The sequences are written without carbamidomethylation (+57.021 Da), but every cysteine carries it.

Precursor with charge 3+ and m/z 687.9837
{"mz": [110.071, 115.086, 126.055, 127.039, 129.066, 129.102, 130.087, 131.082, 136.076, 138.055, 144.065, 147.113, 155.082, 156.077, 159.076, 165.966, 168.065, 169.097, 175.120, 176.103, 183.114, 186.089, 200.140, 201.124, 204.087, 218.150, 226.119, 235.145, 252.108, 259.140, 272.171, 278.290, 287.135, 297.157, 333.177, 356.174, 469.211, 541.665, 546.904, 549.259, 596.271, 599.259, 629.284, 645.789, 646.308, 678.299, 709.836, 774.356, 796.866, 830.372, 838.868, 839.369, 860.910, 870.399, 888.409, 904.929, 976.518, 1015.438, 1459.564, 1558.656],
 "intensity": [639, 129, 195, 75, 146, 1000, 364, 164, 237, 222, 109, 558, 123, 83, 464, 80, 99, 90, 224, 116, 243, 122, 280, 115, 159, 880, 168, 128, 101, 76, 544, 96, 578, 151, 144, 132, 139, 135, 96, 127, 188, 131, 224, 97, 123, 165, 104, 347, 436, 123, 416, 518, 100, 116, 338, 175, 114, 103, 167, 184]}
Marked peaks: y1-H2O 129.10; y1-NH3 130.09; a2 131.08; y1 147.11; b2 159.08; y2-H2O 200.14; y2-NH3 201.12; y2 218.15; a3 259.14; b3 287.14; y3 333.18; y5 549.26; y10++ 596.27; y11++ 645.79; y6 678.30; y12++ 709.84; y13++ 774.36; y14-NH3++ 830.37; y14++ 838.87; y14++ isotope 839.37; y15++ 888.41
Putative IDs:
- TGQVEEQVNRDQESEDAK (secure)
Formula: C81H132N26O37
Theoretical neutral mass: 2060.9247 Da
Precursor error: +2.2 ppm
Share of listed intensity explained: 51%
Bonds covered: 12 of 17
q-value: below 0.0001
Protein: Reticulon (RTN3, G1TII2)
Protein's organism: Oryctolagus cuniculus
Order taken from the database: T1-G2, N9-Q12, S14-E15

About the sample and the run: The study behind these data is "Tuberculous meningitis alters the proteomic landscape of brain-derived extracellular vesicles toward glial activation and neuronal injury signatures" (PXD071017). Organism: Oryctolagus cuniculus. Digest: trypsin. The instrument used was Orbitrap Exploris 240.